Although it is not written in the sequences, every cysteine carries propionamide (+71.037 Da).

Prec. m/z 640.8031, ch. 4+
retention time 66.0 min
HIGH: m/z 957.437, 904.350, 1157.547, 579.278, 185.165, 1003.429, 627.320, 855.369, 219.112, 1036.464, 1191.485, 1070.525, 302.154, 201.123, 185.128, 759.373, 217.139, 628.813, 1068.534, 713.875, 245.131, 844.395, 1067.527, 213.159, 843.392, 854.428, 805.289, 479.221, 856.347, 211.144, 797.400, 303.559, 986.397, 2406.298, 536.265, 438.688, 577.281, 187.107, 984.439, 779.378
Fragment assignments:
y5: 627.320
y7 +SE: 843.392
y8 +N: 957.437
y8++: 479.221
y9 +L: 1070.525
y10 +S: 1157.547
y10++: 579.278
y11++ +V: 628.813
y13++ +GL: 713.875
y14++ +M: 779.378
b7: 805.289
b8 +V: 904.350
b9 +V: 1003.429
b11 +MG: 1191.485
y20-H2O++: 1067.527
b9-NH3: 986.397
LV-CO internal: 185.165
VS internal: 187.107
SL internal: 201.123
LV internal: 213.159
MGL internal: 302.154
Assignment: YMNGHSDVVMGLVSLNSESLHDR, almost certain, 99%
Mods: none | Elemental formula: C107H170N32O37S2 | Monoisotopic mass: 2559.1846 Da | Mass error: -0.5 ppm | Explained intensity: 63% | Backbone bonds with an ion: 11 of 22 | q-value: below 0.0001 | Measured neutral mass: 2559.183 Da | Order taken from the database: Y1-D7, S17-E18, S19-R23

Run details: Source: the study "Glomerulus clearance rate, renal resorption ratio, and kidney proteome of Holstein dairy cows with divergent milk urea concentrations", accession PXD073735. The specimen is from Bos taurus. Conditions of this sample: strain: German Holstein; material: kidney cortex and medulla; medium: total mixed ration, 15% crude protein. Proteins were cut into peptides with trypsin. MS used: Q Exactive HF.